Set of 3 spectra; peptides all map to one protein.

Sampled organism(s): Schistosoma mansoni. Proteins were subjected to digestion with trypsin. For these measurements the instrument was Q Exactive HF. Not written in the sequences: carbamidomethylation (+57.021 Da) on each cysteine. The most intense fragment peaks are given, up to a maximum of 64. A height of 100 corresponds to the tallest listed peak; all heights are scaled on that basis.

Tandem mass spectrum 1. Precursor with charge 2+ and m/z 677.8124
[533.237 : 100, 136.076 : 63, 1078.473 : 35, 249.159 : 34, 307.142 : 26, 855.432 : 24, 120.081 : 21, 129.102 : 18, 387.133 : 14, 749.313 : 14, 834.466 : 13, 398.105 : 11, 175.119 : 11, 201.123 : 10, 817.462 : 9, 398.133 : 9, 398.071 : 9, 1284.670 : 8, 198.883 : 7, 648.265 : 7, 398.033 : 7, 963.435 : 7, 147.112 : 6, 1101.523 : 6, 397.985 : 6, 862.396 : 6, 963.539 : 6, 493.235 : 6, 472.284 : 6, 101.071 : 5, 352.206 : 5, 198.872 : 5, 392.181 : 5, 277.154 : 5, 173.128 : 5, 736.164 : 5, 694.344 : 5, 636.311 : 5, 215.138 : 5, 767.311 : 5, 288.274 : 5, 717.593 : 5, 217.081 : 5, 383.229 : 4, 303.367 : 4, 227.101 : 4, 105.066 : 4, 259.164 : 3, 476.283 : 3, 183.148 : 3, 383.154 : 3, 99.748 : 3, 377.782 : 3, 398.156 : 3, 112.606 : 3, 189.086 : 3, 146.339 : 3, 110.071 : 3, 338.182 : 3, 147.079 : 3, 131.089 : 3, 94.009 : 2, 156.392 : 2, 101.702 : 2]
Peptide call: LYDTLTDPECK (confidence 99%)
Ions assigned: 533.237 -> y4, 136.076 -> immonium Y, 1078.473 -> y9, 249.159 -> a2, 307.142 -> y2, 129.102 -> y1-H2O, 387.133 -> internal PEC, 749.313 -> y6, 648.265 -> y5, 963.435 -> y8, 147.112 -> y1, 862.396 -> y7, 392.181 -> b3, 277.154 -> b2, 215.138 -> internal TL, 217.081 -> internal DT, 227.101 -> internal PE, 189.086 -> internal DT-CO

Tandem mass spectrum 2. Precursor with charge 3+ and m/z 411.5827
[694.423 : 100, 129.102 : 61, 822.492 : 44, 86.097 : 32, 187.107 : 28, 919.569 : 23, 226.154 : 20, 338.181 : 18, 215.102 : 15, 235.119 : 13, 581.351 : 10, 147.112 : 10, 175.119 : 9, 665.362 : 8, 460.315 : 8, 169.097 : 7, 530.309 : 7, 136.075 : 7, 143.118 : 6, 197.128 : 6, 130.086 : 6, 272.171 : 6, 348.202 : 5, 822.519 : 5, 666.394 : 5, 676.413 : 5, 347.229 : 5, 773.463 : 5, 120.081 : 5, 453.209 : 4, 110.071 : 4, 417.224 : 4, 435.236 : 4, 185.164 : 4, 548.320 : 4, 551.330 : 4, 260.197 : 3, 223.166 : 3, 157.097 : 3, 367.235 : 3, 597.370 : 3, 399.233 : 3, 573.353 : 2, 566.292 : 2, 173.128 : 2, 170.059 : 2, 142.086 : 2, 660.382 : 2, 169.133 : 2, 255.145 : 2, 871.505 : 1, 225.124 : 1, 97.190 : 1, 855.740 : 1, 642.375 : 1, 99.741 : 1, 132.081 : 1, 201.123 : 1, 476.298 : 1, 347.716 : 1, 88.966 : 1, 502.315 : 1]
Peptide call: VDVPKPHISIK (confidence 99%)
Ions assigned: 694.423 -> y6, 129.102 -> y1-H2O, 86.097 -> immonium L/I, 187.107 -> a2, 919.569 -> y8, 226.154 -> internal PK, 338.181 -> internal HIS, 215.102 -> b2, 235.119 -> internal PH, 147.112 -> y1, 460.315 -> y4, 197.128 -> internal VP, 130.086 -> y1-NH3, 348.202 -> internal PHI, 822.519 -> y7, 676.413 -> y6-H2O, 347.229 -> y3, 110.071 -> immonium H, 435.236 -> internal PHIS, 548.320 -> internal PHISI, 260.197 -> y2, 597.370 -> y5, 573.353 -> internal PKPHI, 173.128 -> internal IS-CO, 660.382 -> internal PKPHIS, 169.133 -> internal VP-CO, 201.123 -> internal IS, 476.298 -> internal KPHI, 347.716 -> y6^2+

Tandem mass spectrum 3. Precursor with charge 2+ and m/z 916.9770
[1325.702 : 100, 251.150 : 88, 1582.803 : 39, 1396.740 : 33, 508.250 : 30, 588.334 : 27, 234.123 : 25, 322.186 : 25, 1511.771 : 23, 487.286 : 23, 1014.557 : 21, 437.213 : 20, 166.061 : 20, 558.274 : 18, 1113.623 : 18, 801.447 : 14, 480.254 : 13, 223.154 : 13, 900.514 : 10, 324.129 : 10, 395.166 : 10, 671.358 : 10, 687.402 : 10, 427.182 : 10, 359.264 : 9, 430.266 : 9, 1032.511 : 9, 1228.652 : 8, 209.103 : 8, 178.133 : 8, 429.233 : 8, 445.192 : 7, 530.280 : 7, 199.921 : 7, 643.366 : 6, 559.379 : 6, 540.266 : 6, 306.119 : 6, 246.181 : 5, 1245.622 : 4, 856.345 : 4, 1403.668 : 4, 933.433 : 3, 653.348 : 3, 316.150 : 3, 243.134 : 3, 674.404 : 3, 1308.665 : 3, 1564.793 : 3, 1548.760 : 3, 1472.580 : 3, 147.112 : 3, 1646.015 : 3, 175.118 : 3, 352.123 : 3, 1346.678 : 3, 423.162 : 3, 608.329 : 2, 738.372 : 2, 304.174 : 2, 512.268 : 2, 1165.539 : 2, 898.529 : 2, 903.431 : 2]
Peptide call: LHADAPDVNVNVTGPSVK (confidence 99%)
Ions assigned: 1325.702 -> y13, 251.150 -> b2, 1582.803 -> y16, 1396.740 -> y14, 508.250 -> b5, 588.334 -> y6, 322.186 -> b3, 1511.771 -> y15, 487.286 -> y5, 1014.557 -> y10, 437.213 -> b4, 1113.623 -> y11, 801.447 -> y8, 480.254 -> a5, 223.154 -> a2, 900.514 -> y9, 324.129 -> internal HAD, 395.166 -> internal HADA, 687.402 -> y7, 430.266 -> y4, 1032.511 -> b10, 1228.652 -> y12, 209.103 -> internal HA, 246.181 -> y2, 1245.622 -> b12, 933.433 -> b9, 1564.793 -> y16-H2O, 147.112 -> y1, 1346.678 -> b13, 304.174 -> b3-H2O

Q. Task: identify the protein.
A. Neuroblast differentiation-associated protein AHNAK (A0A913KUR9).

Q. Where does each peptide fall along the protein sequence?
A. LYDTLTDPECK (39-49), LHADAPDVNVNVTGPSVK (516-533), VDVPKPHISIK (637-647).

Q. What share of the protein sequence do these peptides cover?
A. 40 of its 1408 residues (3%).